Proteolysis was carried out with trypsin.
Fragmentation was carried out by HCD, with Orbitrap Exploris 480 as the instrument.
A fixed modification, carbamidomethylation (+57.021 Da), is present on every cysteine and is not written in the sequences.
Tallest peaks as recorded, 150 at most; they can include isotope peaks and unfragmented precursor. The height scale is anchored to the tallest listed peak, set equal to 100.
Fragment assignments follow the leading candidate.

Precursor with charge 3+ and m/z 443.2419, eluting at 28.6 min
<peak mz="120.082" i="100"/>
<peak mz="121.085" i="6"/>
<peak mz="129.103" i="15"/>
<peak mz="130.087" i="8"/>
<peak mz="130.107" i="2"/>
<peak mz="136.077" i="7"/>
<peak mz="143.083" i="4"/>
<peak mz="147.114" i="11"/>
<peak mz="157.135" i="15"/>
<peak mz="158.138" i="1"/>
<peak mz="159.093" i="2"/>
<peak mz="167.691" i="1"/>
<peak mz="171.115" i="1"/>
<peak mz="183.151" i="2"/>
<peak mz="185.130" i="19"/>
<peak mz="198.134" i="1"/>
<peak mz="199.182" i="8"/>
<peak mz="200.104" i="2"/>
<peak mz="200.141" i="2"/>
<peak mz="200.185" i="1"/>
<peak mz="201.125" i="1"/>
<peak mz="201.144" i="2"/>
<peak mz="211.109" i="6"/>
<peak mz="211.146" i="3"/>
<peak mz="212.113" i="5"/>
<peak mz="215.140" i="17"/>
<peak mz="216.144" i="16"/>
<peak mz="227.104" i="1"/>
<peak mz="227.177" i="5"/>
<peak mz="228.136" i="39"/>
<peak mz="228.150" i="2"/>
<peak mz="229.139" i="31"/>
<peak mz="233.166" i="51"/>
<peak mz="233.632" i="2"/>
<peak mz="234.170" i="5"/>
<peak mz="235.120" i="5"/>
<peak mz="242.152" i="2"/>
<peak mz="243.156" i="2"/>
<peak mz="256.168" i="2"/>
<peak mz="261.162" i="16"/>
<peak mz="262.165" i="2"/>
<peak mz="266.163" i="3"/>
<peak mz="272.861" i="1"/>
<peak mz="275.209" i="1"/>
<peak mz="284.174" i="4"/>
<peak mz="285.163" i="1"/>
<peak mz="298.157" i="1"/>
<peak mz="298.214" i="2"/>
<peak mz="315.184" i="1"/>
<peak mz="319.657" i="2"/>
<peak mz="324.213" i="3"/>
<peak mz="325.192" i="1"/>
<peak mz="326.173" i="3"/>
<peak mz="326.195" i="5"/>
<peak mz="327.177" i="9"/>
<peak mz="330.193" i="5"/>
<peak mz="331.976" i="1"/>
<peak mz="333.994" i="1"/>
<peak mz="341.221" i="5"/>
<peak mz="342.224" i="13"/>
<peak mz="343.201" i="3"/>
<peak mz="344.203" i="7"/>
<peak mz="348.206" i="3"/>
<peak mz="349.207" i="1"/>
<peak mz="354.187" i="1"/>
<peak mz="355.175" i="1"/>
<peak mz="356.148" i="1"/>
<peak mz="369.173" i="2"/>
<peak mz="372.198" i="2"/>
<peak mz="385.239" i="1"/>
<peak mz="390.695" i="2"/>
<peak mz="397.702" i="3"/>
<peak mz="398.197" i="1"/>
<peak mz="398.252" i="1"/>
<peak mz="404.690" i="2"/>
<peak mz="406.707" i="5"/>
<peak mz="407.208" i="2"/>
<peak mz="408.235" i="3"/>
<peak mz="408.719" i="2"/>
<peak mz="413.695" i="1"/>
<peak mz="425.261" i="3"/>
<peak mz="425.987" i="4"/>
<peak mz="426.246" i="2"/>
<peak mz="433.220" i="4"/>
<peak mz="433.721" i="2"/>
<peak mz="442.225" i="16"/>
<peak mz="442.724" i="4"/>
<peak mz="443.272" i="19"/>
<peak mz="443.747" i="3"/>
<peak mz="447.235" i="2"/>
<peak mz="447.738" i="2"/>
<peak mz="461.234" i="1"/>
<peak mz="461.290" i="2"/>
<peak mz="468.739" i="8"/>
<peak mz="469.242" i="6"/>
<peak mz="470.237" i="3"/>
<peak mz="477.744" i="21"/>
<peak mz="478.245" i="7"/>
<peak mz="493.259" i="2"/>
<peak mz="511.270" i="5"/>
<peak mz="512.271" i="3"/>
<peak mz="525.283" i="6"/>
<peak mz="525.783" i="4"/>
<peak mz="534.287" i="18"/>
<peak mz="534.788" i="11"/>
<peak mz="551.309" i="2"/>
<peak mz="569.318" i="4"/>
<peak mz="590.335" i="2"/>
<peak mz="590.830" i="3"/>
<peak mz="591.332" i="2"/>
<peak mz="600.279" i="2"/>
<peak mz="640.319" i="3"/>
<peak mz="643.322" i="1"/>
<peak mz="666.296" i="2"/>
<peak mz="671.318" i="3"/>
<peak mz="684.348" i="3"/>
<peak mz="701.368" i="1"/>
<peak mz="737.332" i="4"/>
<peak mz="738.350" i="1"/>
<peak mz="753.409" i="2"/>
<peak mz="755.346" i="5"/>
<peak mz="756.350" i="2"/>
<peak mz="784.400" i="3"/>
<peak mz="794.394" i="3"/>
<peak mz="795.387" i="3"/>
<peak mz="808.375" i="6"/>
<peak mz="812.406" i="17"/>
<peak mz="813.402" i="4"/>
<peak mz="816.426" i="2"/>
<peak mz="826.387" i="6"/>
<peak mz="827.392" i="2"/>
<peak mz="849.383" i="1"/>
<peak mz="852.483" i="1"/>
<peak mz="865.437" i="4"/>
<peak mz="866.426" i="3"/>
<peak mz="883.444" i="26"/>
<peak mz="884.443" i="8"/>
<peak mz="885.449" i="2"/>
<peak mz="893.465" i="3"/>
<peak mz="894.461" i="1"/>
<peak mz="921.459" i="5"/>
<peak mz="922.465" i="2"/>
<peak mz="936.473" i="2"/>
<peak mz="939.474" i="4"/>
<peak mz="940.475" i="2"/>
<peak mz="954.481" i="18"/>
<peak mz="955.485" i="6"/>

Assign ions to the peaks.
ion	m/z
imm. F	120.082
a2	233.166
y8	883.444
y9++	477.744
internal LA	185.130
y10++	534.287
y9	954.481
y7	812.406
b2	261.162
y1-H2O	129.103
internal LA-CO	157.135
y1	147.114
y10++ M+1	534.788
y8 M+1	884.443
internal LL-CO	199.182
y1-NH3	130.087
y9-H2O++	468.739
y9++ M+1	478.245
y9 M+1	955.485
imm. F M+1	121.085
y10-H2O++	525.283
y9-H2O++ M+1	469.242
a2 M+1	234.170
y7++	406.707
internal LL	227.177
internal AA	143.083
y8-H2O++	433.220
y4	569.318
y10-H2O++ M+1	525.783
y8-H2O	865.437
y2	284.174
y5	684.348
y11++	590.830
y7-H2O	794.394
y7-H2O++	397.702
y8-NH3	866.426
y2-H2O	266.163
y7-NH3	795.387
y7++ M+1	407.208
y11++ M+1	591.332
y9-H2O	936.473
internal AAG	200.104
internal LLA	298.214
y1-H2O M+1	130.107
b2 M+1	262.165
y8-H2O++ M+1	433.721
internal LAA	256.168
y8 M+2	885.449
y4-H2O	551.309
internal LA-CO M+1	158.138
y7-NH3++	398.197
y4++	285.163
internal LL-CO M+1	200.185

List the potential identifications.
FLLAAGADREHK
ID confidence: 99%

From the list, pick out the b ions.
b2.

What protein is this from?
Ankyrin repeat domain-containing protein 17 isoform X1 (LOC113496677, A0A7E5VUF2), residues 381 to 392.

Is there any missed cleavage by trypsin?
1 (after R9).